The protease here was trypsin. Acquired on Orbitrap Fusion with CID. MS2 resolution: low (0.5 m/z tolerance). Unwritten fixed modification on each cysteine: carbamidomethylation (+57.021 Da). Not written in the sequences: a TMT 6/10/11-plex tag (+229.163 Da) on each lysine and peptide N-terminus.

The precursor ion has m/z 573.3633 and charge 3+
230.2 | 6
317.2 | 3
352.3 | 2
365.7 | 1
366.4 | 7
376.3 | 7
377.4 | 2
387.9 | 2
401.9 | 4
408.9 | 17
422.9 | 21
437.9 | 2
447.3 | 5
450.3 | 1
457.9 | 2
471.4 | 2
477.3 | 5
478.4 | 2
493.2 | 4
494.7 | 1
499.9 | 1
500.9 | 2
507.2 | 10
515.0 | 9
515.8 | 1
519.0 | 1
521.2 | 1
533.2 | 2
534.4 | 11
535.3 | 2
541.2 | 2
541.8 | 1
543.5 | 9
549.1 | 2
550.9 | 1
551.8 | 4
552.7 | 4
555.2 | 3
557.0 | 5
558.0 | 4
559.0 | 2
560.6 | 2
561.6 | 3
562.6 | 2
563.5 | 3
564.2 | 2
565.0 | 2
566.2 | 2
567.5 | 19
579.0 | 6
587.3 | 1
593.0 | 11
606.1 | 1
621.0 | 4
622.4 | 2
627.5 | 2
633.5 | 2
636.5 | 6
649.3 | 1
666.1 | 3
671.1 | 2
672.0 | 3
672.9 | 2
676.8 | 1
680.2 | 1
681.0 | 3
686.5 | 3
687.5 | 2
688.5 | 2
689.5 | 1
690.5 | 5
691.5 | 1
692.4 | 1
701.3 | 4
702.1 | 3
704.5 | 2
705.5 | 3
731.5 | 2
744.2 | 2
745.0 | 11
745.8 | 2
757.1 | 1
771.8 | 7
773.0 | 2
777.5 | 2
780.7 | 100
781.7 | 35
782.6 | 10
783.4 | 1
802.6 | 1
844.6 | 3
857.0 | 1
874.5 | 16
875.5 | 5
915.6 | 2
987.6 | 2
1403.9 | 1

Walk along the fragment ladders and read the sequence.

The precursor at m/z 573.3633, charge 3+, has a neutral mass of 1717.068 Da.

Here is the y series, read from the C-terminus and starting from water plus a proton (19.018):
y1 376.3: +357.3 = K(+229.16)
y2 447.3: +71.0 = A
y3 534.4: +87.1 = S
y4 633.5: +99.1 = V
y5 690.5: +57.0 = G
y6 777.5: +87.0 = S
y7 874.5: +97.0 = P
y8 987.6: +113.1 = L/I
Intact peptide (MH+) less the final y ion: 730.5 = a gap that this step does not resolve

From a start of one proton (1.007), the b ions read from the N-terminal end:
b1 317.2: +316.2 = S with the terminal +229.16
b 844.6: +527.4 = a gap that this step does not resolve

b 317.2 plus y 987.6 differs from the neutral mass plus two protons by 414.3 = a gap (could be G + K(+229.16), in either order)

Reading, N- to C-terminus: S[414.3 Da]LPSGVSAK (unresolved stretches are given as masses). Each L may be isoleucine.

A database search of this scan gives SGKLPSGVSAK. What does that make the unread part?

GK(tmt) weighs 414.279, for the gap of 414.3.
The whole peptide comes to 1717.071 Da, against 1717.068 measured.

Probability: 0.99
Ions assigned: b_1 at 317.2, b_3++ at 366.4, y_1 at 376.3, y_1 M+1 at 377.4, b_4++ at 422.9, y_7++ at 437.9, y_2 at 447.3, b_6++ at 515.0, y_3 at 534.4, y_3 M+1 at 535.3, b_7++ at 543.5, precursor-H2O+++ at 567.5, b_8++ at 593.0, y_4 at 633.5, b_9++ at 636.5, b_10++ at 672.0, y_5 at 690.5, y_5 M+1 at 691.5, y_6 at 777.5, b_4 at 844.6, y_7 at 874.5, y_7 M+1 at 875.5, y_8 at 987.6